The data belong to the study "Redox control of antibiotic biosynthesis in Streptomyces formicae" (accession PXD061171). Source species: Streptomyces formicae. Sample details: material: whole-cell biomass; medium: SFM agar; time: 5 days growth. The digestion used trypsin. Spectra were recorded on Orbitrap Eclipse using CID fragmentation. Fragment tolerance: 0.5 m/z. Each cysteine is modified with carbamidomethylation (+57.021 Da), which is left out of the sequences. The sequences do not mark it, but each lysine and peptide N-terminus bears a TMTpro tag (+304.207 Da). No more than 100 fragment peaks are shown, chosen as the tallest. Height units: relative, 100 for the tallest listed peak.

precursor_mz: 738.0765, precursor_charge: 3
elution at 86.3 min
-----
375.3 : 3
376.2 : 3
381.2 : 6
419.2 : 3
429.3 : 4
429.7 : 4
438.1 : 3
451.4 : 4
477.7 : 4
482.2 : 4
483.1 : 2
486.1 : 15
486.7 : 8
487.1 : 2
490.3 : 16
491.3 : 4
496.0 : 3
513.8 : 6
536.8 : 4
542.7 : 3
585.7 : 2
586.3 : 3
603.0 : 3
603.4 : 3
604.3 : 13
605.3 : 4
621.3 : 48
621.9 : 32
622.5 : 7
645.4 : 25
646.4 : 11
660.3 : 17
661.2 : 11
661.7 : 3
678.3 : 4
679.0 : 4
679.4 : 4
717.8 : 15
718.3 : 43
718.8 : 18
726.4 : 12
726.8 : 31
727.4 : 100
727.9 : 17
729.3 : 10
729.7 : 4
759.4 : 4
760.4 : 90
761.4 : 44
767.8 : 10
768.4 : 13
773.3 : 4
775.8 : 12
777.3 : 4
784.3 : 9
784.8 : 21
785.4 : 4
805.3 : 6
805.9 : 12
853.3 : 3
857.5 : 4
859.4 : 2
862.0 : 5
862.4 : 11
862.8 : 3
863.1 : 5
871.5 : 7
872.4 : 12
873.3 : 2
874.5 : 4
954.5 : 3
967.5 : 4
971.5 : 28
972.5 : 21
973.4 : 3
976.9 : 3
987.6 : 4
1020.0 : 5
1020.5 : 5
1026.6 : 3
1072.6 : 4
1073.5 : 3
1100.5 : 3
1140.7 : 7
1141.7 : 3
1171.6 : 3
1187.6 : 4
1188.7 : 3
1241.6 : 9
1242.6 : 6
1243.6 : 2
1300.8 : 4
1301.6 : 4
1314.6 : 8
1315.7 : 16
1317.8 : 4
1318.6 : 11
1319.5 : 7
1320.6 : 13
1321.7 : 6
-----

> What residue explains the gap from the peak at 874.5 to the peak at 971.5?
Difference 97.0, in line with proline (P) (residue mass 97.1).

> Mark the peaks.
b1 419.2 | y9^2+ 486.1 | y4 490.3 | y4 isotope 491.3 | y10^2+ 536.8 | b9^2+ 621.3 | b3 645.4 | b3 isotope 646.4 | y6 660.3 | y13^2+ 678.3 | y14-H2O^2+ 717.8 | y14^2+ 727.4 | b4 760.4 | b4 isotope 761.4 | b12-H2O^2+ 767.8 | y15-NH3^2+ or y15-H2O^2+ 775.8 | y15^2+ 784.8 | b5 857.5 | b14^2+ 862.4 | y8 874.5 | b6 954.5 | y9 971.5 | y9 isotope 972.5 | y10 1072.6 | y10 isotope 1073.5 | b8 1140.7 | b8 isotope 1141.7 | y11 1187.6 | y11 isotope 1188.7 | b9 1241.6 | b9 isotope 1242.6 | b10-H2O 1320.6 | b10-H2O isotope 1321.7

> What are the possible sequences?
{"NLIDPPADTPTLGIDLSR": 0.95}

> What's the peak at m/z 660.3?
m/z 660.3: y6, the last 6 residues (GIDLSR), charge 1+.